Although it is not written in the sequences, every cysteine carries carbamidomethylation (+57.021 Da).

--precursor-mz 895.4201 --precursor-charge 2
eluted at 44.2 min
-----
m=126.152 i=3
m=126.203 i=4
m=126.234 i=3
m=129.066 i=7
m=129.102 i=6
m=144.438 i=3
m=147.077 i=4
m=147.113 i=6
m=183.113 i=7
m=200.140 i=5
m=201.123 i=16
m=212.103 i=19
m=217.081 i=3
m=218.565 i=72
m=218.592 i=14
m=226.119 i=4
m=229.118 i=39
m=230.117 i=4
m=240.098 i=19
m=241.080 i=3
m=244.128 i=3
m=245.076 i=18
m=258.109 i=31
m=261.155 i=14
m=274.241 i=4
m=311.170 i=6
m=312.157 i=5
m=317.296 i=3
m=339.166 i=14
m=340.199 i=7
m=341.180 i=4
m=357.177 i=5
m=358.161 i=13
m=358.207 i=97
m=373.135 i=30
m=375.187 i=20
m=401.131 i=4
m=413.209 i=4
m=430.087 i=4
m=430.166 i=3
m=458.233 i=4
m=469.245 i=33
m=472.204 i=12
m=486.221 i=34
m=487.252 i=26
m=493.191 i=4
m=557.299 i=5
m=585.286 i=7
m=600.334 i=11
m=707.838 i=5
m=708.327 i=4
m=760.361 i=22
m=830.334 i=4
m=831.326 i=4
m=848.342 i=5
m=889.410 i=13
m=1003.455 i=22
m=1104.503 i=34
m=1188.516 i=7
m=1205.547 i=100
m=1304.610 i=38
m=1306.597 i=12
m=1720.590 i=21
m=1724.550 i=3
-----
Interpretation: LDEQVTTNECIEPNK
Match probability: 0.99
Elemental formula: C73H120N20O30S
Mass error: +3.2 ppm
Intensity explained: 74%
Organism: Drosophila melanogaster
Residues the ladder does not order: L1-D2
Assignments:
y1-H2O	129.102
y1	147.113
a2	201.123
int(PN)	212.103
int(DE-CO)	217.081
b2	229.118
int(EQ-H2O)	240.098
y2-NH3	244.128
int(DE)	245.076
int(EQ)	258.109
y2	261.155
int(EQV-H2O)	339.166
y3-H2O	340.199
y3-NH3	341.180
int(EQV)	357.177
b3	358.161
y3	358.207
int(DEQ)	373.135
y4-H2O	469.245
int(DEQV)	472.204
b4	486.221
y4	487.252
b5	585.286
y5	600.334
y12-H2O^2	707.838
y12-NH3^2	708.327
y6	760.361
y7	889.410
y8	1003.455
y9	1104.503
y10-NH3	1188.516
y10	1205.547
y11	1304.610

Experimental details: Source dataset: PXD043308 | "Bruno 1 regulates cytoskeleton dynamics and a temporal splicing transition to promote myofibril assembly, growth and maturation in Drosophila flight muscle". Source organism: Drosophila melanogaster. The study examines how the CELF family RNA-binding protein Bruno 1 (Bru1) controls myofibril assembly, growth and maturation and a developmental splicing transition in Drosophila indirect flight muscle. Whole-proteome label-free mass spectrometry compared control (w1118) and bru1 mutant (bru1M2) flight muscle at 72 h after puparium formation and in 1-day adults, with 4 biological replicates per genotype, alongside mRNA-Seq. Sample details: material: flight muscle. For digestion, trypsin was used. The instrument was Q Exactive HF, and the fragmentation method was HCD.